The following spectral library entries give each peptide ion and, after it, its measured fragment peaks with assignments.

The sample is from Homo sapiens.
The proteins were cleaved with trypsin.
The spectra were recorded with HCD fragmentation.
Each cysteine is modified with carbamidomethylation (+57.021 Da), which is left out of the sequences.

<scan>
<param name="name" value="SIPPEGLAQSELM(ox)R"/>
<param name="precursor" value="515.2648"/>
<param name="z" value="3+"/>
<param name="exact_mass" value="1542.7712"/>
<mz>157.133 173.128 175.118 183.054 185.128 187.107 199.107 199.180 201.123 215.101 227.101 231.060 283.152 284.123 284.197 289.161 300.154 320.679 322.153 324.155 343.220 344.144 357.171 371.238 381.179 381.688 402.244 435.237 436.880 458.307 466.265 494.259 500.282 537.301 564.278 565.295 572.348 573.779 582.322 586.330 587.312 591.805 623.315 623.809 628.415 640.334 651.311 663.826 672.332 680.825 685.432 693.353 699.454 715.376 762.343 763.361 779.365 780.378 786.412 798.517 804.435 814.475 850.406 1182.602</mz>
<intensity>15 100 31 8 9 42 8 12 22 11 9 11 9 6 8 11 10 7 14 10 7 16 7 17 22 9 15 33 11 15 19 49 7 12 18 52 51 22 18 8 35 8 15 24 12 76 60 7 85 31 50 17 13 11 12 7 13 9 8 11 9 38 10 6</intensity>
<label>"" "a2" "y1" "" "" "" "" "" "b2" "" "" "" "" "int PEG" "" "" "int EGL" "" "y2" "int PPE" "" "" "" "y3-CH4SO" "y6-H2O²⁺" "" "" "y3" "" "" "" "int PPEGL" "y4-CH4SO" "" "y4" "int PPEGLA" "" "" "" "" "y5-CH4SO" "y11-CH4SO²⁺" "" "y11²⁺" "" "y12-CH4SO²⁺" "y5" "y12-NH3²⁺" "y12²⁺" "" "" "" "" "" "y6-NH3" "" "y6" "" "y7-CH4SO" "" "" "" "y7" "y11-CH4SO"</label>
</scan>
Assignment confidence: 0.99

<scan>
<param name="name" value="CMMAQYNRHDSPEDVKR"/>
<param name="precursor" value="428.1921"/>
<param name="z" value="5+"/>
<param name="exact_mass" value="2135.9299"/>
<mz>101.071 104.053 110.071 116.016 120.081 129.102 133.043 136.075 142.122 143.117 171.149 173.128 175.089 175.118 183.077 187.090 187.143 199.052 200.102 201.644 215.138 216.079 227.101 235.092 247.056 264.083 286.186 292.077 303.212 327.658 342.129 371.691 372.202 387.168 399.170 402.280 423.116 442.273 443.198 451.563 486.711 494.154 505.910 517.309 542.592 542.925 548.597 552.236 560.596 560.930 572.278 616.956 642.337 646.348 654.382 657.271 658.385 676.835 686.295 722.792 723.297 743.391 758.362 830.428</mz>
<intensity>11 35 8 4 5 21 20 22 8 4 7 10 10 33 3 4 23 24 5 100 12 52 4 8 5 20 5 20 51 4 14 4 23 7 10 14 17 11 4 5 4 4 14 16 3 20 8 7 11 13 11 4 30 11 11 10 9 4 8 7 13 57 10 15</intensity>
<label>"immonium Q" "immonium M" "immonium H" "" "" "" "a1" "immonium Y" "" "" "" "" "" "y1" "" "" "" "" "int AQ" "y3²⁺" "" "" "int PE" "" "" "a2" "y2-NH3" "b2" "y2" "" "int PED" "" "y6²⁺" "" "" "y3" "b3" "" "" "y11³⁺" "" "b4" "y12³⁺" "y4" "" "" "y13³⁺" "" "" "" "y14³⁺" "" "" "y5" "" "" "" "y11²⁺" "" "" "" "" "y12²⁺" "y7"</label>
</scan>
Assignment confidence: 0.99